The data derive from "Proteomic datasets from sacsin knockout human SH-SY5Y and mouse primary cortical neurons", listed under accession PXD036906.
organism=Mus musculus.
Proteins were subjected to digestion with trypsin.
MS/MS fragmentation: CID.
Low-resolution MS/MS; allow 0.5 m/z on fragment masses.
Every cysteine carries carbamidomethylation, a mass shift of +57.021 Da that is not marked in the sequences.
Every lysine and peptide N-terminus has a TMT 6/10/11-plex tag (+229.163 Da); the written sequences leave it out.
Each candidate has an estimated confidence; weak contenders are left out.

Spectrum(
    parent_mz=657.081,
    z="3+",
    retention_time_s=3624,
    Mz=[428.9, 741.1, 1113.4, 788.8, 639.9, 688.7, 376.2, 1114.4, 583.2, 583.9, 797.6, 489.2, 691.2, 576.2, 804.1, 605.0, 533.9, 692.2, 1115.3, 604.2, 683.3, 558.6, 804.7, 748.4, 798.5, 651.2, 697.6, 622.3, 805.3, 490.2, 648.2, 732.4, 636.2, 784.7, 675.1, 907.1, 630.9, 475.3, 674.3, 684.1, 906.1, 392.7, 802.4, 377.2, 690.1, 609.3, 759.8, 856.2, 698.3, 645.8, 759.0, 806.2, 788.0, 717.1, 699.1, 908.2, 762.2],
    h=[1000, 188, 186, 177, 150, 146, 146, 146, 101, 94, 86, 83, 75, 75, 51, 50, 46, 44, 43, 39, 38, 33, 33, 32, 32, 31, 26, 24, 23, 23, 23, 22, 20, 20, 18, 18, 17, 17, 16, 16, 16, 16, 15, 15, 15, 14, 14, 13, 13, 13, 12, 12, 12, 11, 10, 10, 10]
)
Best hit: KPGDPLVISDIK
Estimated confidence: confident, 99%
Close rivals: nothing close
PTMs: only the fixed ones
Molecular formula: C82[13C]12H160N17[15N]3O24
Monoisotopic mass: 1968.2228 Da
Bond coverage: 7 of 11
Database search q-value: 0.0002
Species: Mus musculus
Observed mass: 1968.221 Da
Order not fixed by the main ion series: K1-D4, P5-L6
Annotation: b4^2+ = 428.9; b10^2+ = 741.1; y8 = 1113.4; b11-NH3^2+ or b11-H2O^2+ = 788.8; b8^2+ = 639.9; y1 = 376.2; y8 13C = 1114.4; b7^2+ = 583.2; b11^2+ = 797.6; y2 = 489.2; y4 = 691.2; b6^2+ = 533.9; y4 13C = 692.2; y3 = 604.2; precursor-H2O^3+ = 651.2; y2 13C = 490.2; y1 13C = 377.2